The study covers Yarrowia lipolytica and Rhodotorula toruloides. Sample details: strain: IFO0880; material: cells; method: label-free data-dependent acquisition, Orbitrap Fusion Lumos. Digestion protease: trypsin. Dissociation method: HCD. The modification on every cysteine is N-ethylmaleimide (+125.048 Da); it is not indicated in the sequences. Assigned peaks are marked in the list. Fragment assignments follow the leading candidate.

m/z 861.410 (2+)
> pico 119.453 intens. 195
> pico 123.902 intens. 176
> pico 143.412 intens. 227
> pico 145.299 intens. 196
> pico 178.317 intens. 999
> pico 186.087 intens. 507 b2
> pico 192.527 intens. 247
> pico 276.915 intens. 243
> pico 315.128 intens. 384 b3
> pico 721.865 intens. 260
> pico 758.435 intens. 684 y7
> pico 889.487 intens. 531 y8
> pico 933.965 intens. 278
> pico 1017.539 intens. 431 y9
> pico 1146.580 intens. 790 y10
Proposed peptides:
- ANENFEQMGQEILAK 0.90
Modifications: none
Share of listed intensity explained: 54%
Cleavages seen: 6 of 14
Measured neutral mass: 1720.805 Da
Residues whose order the peaks leave open: A1-N2, N4-F5, G9-K15